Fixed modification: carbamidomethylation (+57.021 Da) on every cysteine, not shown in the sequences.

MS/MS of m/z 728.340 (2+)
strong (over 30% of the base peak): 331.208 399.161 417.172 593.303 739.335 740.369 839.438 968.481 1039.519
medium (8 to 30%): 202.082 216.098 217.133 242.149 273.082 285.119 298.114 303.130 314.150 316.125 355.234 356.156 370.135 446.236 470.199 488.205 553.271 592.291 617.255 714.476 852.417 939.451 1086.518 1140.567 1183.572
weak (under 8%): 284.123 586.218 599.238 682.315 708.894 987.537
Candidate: [+43.0058]-ASNTAEVFFDGVR
Confidence: 90%
Modifications: carbamylation on the N-terminus | Calculated mass: 1454.6790 Da | Bond coverage: 9 of 12 | Stretches of unproven order: A1-S2, G11-R13
Interpreted peaks: 740.369 = y6, 968.481 = y8, 839.438 = y7, 1039.519 = y9, 331.208 = y3, 399.161 = b4-H2O, 593.303 = y5, 417.172 = b4, 470.199 = b5-H2O, 1140.567 = y10, 446.236 = y4, 202.082 = b2, 216.098 = int(NT), 617.255 = b6, 303.130 = int(SNT), 298.114 = b3-H2O, 285.119 = int(SNT-H2O), 316.125 = b3, 488.205 = b5, 599.238 = b6-H2O

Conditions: The sample was taken from Homo sapiens. BT-474 cell lysates digested; full proteome fractionated by hydrophilic strong anion exchange (24 fractions) and phosphopeptides enriched and fractionated (4 fractions); LC-MS/MS on a Q Exactive. Sample details: strain: BT-474; material: cultured breast cancer cells; extract: full proteome, hydrophilic strong anion exchange fractionation; fraction: 10. The peptides result from digestion with trypsin. Tandem mass spectra were obtained by HCD.